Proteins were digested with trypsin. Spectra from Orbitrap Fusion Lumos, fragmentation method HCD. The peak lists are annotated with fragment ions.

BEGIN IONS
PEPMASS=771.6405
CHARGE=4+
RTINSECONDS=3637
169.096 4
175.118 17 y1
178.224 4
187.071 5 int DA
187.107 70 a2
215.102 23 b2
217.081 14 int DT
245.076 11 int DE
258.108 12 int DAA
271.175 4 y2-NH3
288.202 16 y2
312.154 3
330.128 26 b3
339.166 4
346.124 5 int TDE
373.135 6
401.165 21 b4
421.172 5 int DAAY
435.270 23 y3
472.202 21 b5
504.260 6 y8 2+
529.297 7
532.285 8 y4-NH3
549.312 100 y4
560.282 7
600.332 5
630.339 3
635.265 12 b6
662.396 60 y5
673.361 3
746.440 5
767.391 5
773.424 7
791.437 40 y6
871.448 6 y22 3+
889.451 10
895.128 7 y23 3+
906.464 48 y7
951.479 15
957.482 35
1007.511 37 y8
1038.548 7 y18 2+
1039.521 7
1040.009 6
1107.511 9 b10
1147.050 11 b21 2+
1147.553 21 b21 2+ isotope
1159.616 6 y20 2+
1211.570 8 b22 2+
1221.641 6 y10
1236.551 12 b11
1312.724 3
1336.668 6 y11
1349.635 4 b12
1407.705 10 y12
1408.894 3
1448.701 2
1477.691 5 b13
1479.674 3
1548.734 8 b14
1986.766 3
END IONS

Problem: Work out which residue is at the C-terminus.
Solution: That is arginine (R).

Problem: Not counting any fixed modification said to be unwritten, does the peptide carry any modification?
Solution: No, there is none to report.

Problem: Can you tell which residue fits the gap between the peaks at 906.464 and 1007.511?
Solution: It works out to 101.047, which fits threonine (T) (residue mass 101.048).

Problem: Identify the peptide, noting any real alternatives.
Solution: DVDAAYMNKVELQAKADTLTDEINFLR (near certain)

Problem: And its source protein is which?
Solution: Keratin, type II cytoskeletal 6A (KRT6A, P02538, Homo sapiens), residues 273 to 299; it is shared, with other genes numbering 1.